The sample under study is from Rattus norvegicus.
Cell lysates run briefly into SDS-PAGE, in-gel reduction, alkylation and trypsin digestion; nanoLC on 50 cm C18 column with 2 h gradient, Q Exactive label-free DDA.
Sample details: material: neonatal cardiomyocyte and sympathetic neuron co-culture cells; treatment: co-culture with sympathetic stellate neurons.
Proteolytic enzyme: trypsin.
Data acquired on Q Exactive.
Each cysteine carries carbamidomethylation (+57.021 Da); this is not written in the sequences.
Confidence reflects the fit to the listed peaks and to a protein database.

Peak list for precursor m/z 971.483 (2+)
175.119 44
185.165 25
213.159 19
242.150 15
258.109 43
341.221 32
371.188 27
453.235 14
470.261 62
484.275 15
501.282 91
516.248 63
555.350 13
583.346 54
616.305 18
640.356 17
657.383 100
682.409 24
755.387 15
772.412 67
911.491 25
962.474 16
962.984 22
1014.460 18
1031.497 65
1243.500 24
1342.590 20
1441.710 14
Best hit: VLQELVNDGSDDRPAGTR
Confidence: 0.99
Modifications: none | Formula: C79H132N26O31 | Calculated monoisotopic mass: 1940.9552 Da | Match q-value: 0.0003 | From protein: PDZ and LIM domain protein 3 (Pdlim3, Q66HS7) | Neutral mass: 1940.951 Da | Residues whose order the peaks leave open: V1-L2, N7-D8, G9-D11, P14-T17
Peaks accounted for: 175.12 -> y1, 185.17 -> a2, 213.16 -> b2, 242.15 -> int LQ, 258.11 -> int QE, 341.22 -> b3, 453.24 -> b4-NH3, 470.26 -> b4, 501.28 -> y5, 516.25 -> y10(2+), 555.35 -> a5, 583.35 -> b5, 640.36 -> y6-NH3, 657.38 -> y6, 682.41 -> b6, 755.39 -> y7-NH3, 772.41 -> y7, 911.49 -> b8, 962.47 -> prec-H2O(2+), 962.98 -> prec-NH3(2+), 1014.46 -> y10-NH3, 1031.50 -> y10, 1342.59 -> y13-NH3, 1441.71 -> b13